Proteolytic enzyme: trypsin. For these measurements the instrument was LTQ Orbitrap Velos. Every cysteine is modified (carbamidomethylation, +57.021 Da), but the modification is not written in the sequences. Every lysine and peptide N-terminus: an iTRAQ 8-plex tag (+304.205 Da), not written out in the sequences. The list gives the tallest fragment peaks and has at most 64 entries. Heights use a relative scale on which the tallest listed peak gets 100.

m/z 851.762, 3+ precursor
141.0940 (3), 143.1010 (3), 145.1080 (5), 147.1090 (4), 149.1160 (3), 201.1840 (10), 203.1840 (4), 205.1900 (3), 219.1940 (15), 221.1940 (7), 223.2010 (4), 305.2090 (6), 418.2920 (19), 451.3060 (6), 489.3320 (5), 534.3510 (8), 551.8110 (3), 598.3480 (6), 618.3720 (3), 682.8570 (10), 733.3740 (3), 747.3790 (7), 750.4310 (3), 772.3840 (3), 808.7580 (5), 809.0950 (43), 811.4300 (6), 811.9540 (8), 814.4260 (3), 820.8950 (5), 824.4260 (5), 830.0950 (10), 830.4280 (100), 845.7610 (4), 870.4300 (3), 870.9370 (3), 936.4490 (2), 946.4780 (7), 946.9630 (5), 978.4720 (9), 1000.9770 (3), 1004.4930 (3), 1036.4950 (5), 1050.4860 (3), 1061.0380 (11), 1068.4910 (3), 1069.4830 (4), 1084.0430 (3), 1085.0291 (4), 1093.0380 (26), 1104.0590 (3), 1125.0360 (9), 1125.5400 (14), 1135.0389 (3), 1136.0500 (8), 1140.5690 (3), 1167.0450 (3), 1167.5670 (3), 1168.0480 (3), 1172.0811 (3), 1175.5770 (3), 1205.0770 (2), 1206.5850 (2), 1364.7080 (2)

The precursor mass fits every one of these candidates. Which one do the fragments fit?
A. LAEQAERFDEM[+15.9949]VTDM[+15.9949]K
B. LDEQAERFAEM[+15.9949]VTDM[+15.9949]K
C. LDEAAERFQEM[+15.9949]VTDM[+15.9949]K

Answer: A
Matched b and y ions: 13 for A, 11 for B and 11 for C.

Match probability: 99%
Peak labels: 305.2090 -> whole tag, 418.2920 -> b1+, 489.3320 -> b2+, 534.3510 -> y2-CH4SO+, 551.8110 -> b7++, 598.3480 -> y2+, 618.3720 -> b3+, 682.8570 -> b9++, 747.3790 -> b10++, 750.4310 -> y4-CH4SO+, 814.4260 -> y4+, 820.8950 -> b11++, 830.4280 -> prec-CH4SO+++, 845.7610 -> prec-H2O+++, 870.4300 -> b12++, 870.9370 -> b12++ 13C, 978.4720 -> b14++, 1036.4950 -> y15-CH4SO++, 1068.4910 -> y15++, 1364.7080 -> b9+